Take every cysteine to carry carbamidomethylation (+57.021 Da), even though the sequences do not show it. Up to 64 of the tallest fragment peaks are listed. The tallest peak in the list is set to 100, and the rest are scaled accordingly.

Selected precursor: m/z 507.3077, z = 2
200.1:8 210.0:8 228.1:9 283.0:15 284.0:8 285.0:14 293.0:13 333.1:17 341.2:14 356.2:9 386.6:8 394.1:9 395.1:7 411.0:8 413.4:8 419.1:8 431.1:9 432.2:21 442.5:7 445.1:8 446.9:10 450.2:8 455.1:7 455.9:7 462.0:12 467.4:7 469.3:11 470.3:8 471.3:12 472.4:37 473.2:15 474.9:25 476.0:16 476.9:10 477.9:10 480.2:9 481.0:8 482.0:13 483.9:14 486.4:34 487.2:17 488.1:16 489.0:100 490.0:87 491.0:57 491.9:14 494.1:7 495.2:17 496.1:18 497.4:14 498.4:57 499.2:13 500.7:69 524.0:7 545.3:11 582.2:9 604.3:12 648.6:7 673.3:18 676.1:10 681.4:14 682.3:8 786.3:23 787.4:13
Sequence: NLLQLVSAR, 0.98
Modified residues: none
Formula: C44H80N14O13
Precursor mass error: -2.1 ppm
Bond coverage: 6 of 8
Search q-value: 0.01
Residues whose order the peaks leave open: S7-R9
Fragment ions: 333.1 is y3 | 432.2 is y4 | 545.3 is y5 | 673.3 is y6 | 786.3 is y7 | 450.2 is y8^2 | 228.1 is b2 | 341.2 is b3 | 469.3 is b4 | 582.2 is b5 | 681.4 is b6 | 210.0 is b2-H2O | 200.1 is a2 | 498.4 is precursor-H2O^2 | 682.3 is b6 13C | 787.4 is y7 13C

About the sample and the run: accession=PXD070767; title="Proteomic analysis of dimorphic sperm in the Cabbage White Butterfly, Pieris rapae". organism=Pieris rapae rapae. The sample: health: wild-caught adult male. Enzyme used for proteolysis: trypsin. MS2 spectra: CID, acquired on Orbitrap Fusion Lumos. The fragment scans are low resolution (about ±0.5 m/z).